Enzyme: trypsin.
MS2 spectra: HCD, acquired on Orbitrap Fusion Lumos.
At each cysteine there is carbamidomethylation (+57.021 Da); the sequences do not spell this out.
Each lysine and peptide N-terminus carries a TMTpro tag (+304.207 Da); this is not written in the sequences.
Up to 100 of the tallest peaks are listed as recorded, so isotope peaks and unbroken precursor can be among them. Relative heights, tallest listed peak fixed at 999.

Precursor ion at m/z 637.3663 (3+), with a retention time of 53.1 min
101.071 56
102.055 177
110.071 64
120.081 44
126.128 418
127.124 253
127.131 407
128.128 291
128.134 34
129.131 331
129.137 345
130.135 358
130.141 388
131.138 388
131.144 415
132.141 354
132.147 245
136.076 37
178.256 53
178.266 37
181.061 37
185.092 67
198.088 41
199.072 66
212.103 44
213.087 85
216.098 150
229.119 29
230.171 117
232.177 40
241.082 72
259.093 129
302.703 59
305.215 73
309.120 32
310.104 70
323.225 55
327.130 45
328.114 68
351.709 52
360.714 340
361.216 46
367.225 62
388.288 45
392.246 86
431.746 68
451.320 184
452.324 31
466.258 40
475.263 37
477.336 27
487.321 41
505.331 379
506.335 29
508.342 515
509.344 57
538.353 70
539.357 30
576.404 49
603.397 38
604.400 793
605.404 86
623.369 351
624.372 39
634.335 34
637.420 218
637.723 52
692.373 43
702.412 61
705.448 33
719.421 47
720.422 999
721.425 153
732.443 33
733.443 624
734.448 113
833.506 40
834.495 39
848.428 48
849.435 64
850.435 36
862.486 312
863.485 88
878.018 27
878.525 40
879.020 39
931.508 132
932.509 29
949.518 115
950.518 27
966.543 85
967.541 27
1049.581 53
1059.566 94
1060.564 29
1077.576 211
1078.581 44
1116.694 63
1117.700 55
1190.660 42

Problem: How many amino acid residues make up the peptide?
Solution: 12 residues in total.

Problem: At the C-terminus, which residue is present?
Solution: Lysine (K).

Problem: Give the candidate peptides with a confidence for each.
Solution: SLVEESQLPDGK, probability 99%

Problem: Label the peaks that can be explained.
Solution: imm Q (101.07), imm E (102.06), reporter (126.13), reporter (127.12), reporter (127.13), reporter (128.13), reporter (128.13), reporter (129.13), reporter (129.14), reporter (130.14), reporter (130.14), reporter (131.14), reporter (131.14), reporter (132.14), reporter (132.15), internal PD-CO (185.09), internal SQ-H2O (198.09), internal PD (213.09), internal SQ (216.10), internal VE (229.12), internal EE-H2O (241.08), internal EE (259.09), cleaved tag (305.22), y_4-H2O(2+) (351.71), y_4(2+) (360.71), y_4(2+) 13C (361.22), b_1 (392.25), y_1 (451.32), y_1 13C (452.32), a_2 (477.34), b_2-H2O (487.32), b_2 (505.33), b_2 13C (506.34), y_2 (508.34), y_2 13C (509.34), a_3 (576.40), b_3 (604.40), b_3 13C (605.40), y_3 (623.37), y_3 13C (624.37), y_4-H2O (702.41), a_4 (705.45), y_4 (720.42), y_4 13C (721.43), b_4 (733.44), b_4 13C (734.45), y_5 (833.51), a_5 (834.50), b_5 (862.49), b_5 13C (863.49), b_6-H2O (931.51), b_6-H2O 13C (932.51), b_6 (949.52), b_6 13C (950.52), a_7 (1049.58), b_7-H2O (1059.57), b_7-H2O 13C (1060.56), b_7 (1077.58), b_7 13C (1078.58), b_8 (1190.66)

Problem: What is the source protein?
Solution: Titin (Ttn, A2ASS6), residues 1805 to 1816.

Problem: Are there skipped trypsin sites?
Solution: Missed sites: 0.

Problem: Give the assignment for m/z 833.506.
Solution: The peak at m/z 833.506 is y_5: the last 5 residues (LPDGK), charge 1+.